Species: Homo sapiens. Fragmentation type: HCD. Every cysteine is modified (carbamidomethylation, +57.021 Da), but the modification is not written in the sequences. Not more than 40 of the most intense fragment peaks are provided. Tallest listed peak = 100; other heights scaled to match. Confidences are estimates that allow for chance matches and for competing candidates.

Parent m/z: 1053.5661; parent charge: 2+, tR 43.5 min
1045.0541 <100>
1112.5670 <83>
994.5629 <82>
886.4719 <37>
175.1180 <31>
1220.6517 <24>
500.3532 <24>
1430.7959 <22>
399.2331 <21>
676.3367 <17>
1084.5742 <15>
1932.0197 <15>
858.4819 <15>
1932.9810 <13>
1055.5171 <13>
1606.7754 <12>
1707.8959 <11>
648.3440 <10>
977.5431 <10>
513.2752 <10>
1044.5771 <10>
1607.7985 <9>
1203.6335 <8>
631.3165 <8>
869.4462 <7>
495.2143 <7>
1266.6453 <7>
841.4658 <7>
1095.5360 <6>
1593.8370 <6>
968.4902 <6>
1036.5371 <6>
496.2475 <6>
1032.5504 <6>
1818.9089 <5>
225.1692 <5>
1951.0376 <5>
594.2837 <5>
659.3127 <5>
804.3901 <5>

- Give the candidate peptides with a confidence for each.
  RLENYPIPEPGPNEVLLR
Confidence: secure
Other contenders: n/a

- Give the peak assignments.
  175.1180 is y1, 399.2331 is b3, 495.2143 is PGPNE internal, 496.2475 is b4-NH3, 500.3532 is y4, 513.2752 is b4, 594.2837 is PGPNEV internal, 648.3440 is a5, 659.3127 is b5-NH3, 676.3367 is b5, 858.4819 is a7, 869.4462 is b7-NH3, 886.4719 is b7, 977.5431 is y9-NH3, 994.5629 is y9, 1045.0541 is p-NH3++, 1084.5742 is a9, 1095.5360 is b9-NH3, 1112.5670 is b9, 1203.6335 is y11-NH3, 1220.6517 is y11, 1266.6453 is b11, 1430.7959 is y13, 1606.7754 is b14, 1707.8959 is y15, 1932.0197 is b17, 1932.9810 is y17-NH3

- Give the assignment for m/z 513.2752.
  m/z 513.2752 is b4: the first 4 residues (RLEN), charge 1+.